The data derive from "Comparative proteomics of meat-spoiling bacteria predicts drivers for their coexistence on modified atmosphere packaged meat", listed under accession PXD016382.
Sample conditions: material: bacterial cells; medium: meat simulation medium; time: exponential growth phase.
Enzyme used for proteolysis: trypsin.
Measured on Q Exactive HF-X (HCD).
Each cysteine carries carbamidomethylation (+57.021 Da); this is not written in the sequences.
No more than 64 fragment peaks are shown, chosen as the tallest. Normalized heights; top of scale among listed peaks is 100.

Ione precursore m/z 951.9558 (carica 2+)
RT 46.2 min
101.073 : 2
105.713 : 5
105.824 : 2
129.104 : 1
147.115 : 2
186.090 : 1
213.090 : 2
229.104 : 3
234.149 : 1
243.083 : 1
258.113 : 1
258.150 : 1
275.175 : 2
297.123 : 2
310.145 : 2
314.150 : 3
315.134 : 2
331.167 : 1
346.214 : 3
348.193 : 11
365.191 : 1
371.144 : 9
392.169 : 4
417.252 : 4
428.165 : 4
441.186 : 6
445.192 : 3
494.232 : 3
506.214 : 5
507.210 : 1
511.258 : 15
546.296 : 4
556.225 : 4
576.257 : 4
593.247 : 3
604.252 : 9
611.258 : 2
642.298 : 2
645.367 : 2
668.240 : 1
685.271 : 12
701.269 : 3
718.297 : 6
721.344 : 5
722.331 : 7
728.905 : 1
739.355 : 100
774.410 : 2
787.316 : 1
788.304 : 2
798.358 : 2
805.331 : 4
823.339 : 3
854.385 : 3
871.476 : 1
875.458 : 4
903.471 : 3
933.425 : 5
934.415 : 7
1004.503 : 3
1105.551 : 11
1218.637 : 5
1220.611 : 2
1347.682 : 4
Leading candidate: (pyro)-QMQGQEITETEVEAAQK
Conf.: 99%
Calculated monoisotopic mass: 1901.8677 Da; Precursor mass error: +15.4 ppm; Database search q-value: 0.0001; Protein: UPF0342 protein BTBSAS_90085 (yheA, A0A1D2L2L8); Position in protein: 56-72; Protein's organism: Brochothrix thermosphacta; Stretches of unproven order: Q1-M2
Annotation: 101.07 [Q immonium]; 129.10 [y1-H2O]; 147.12 [y1]; 243.08 [b2]; 258.15 [y2-NH3]; 275.18 [y2]; 297.12 [int. GQE-H2O]; 314.15 [int. QGQ]; 315.13 [int. GQE]; 346.21 [y3]; 371.14 [b3]; 417.25 [y4]; 428.17 [b4]; 445.19 [int. MQGQ]; 546.30 [y5]; 556.23 [b5]; 645.37 [y6]; 668.24 [b6-NH3]; 685.27 [b6]; 774.41 [y7]; 798.36 [b7]; 875.46 [y8]; 1004.50 [y9]; 1105.55 [y10]; 1218.64 [y11]; 1347.68 [y12]